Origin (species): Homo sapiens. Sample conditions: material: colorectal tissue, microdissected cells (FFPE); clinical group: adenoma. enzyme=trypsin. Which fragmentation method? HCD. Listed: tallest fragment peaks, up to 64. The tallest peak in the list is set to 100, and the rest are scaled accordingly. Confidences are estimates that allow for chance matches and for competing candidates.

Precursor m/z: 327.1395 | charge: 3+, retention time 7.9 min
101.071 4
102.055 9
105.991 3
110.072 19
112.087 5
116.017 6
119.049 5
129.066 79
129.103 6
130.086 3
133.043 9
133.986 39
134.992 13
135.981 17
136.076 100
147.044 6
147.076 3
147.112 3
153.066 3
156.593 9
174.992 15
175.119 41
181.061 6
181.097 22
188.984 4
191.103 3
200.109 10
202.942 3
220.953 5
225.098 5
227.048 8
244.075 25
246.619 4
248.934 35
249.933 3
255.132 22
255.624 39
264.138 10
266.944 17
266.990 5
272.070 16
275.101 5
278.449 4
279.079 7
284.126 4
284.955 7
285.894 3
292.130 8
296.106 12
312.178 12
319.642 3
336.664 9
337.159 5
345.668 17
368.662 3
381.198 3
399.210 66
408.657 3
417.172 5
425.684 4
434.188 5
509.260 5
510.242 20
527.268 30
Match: EC[+57.0215]YQSHR, very strong
Formula: C39H58N14O14S
Theoretical neutral mass: 978.3978 Da
Intensity explained: 55%
Source protein: Programmed cell death 6-interacting protein (PDCD6IP, Q8WUM4)
Neutral mass: 978.397 Da
Stretches of unproven order: none
What each peak is:
101.071 4 immonium Q
102.055 9 a1
105.991 3 n/a
110.072 19 immonium H
112.087 5 immonium R-NH3
116.017 6 n/a
119.049 5 n/a
129.066 79 n/a
129.103 6 n/a
130.086 3 n/a
133.043 9 immonium C(cam)
133.986 39 n/a
134.992 13 n/a
135.981 17 n/a
136.076 100 immonium Y
147.044 6 n/a
147.076 3 n/a
147.112 3 n/a
153.066 3 n/a
156.593 9 y2(2+)
174.992 15 n/a
175.119 41 y1
181.061 6 n/a
181.097 22 n/a
188.984 4 n/a
191.103 3 y3-H2O(2+)
200.109 10 y3(2+)
202.942 3 n/a
220.953 5 n/a
225.098 5 internal SH
227.048 8 n/a
244.075 25 n/a
246.619 4 n/a
248.934 35 n/a
249.933 3 n/a
255.132 22 y4-H2O(2+)
255.624 39 y4-NH3(2+)
264.138 10 y4(2+)
266.944 17 n/a
266.990 5 n/a
272.070 16 b2-H2O
275.101 5 n/a
278.449 4 n/a
279.079 7 n/a
284.126 4 y6(3+)
284.955 7 n/a
285.894 3 n/a
292.130 8 internal YQ
296.106 12 n/a
312.178 12 y2
319.642 3 n/a
336.664 9 y5-H2O(2+)
337.159 5 y5-NH3(2+)
345.668 17 y5(2+)
368.662 3 n/a
381.198 3 y3-H2O
399.210 66 y3
408.657 3 n/a
417.172 5 y6-NH3(2+)
425.684 4 y6(2+)
434.188 5 n/a
509.260 5 y4-H2O
510.242 20 y4-NH3
527.268 30 y4